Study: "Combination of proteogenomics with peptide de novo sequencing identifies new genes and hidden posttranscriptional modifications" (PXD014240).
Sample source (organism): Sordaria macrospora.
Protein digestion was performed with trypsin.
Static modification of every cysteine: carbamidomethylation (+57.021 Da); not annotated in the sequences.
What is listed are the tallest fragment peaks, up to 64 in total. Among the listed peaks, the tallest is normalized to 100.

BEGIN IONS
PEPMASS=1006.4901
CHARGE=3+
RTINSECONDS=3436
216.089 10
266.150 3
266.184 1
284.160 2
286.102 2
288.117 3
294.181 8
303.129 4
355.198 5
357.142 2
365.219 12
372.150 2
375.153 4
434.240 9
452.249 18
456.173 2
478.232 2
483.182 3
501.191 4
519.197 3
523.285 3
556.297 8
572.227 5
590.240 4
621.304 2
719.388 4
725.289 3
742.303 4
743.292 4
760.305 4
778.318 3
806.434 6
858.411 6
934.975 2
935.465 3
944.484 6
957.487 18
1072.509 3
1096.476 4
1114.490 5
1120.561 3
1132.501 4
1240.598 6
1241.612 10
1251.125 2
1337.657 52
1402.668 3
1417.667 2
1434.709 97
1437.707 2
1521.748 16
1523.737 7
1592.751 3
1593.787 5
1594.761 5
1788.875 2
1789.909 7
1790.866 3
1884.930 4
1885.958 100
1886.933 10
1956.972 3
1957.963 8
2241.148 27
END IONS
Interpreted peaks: 556.30 [y4], 858.41 [y7 +STN], 957.49 [y8 +V], 1072.51 [y9 +D], 1240.60 [y11 +PA], 1337.66 [y12 +P], 1434.71 [y13 +P], 1521.75 [y14 +S], 1592.75 [y15 +A], 1788.88 [y17 +PV], 1885.96 [y18 +P], 1956.97 [y19 +A], 1120.56 [y22²⁺ +PSV], 303.13 [b3 +SQS], 519.20 [b5 +SE], 590.24 [b6 +A], 778.32 [b8 +ST], 1132.50 [b12], 1417.67 [y13-NH3], 934.98 [y18-NH3²⁺], 1241.61 [y25-NH3²⁺], 286.10 [b3-NH3], 372.15 [b4-H2O], 501.19 [b5-H2O], 572.23 [b6-H2O], 760.31 [b8-H2O], 1114.49 [b12-H2O], 266.15 [internal APP], 284.16 [internal PSV], 288.12 [internal SEA], 294.18 [internal PPV], 355.20 [internal PSVA], 365.22 [internal VAPP], 452.25 [internal PSVAP]
Likeliest peptide: SQSSEASTPSVAPPVASPPPADVSTNPFHR
Posterior probability: 99%
Mods: none
Cleavages seen: 16 of 29
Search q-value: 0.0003
From protein: Actin cytoskeleton-regulatory complex protein PAN1 (SMACR_05347, A0A8S8ZSI4)
Measured neutral mass: 3016.448 Da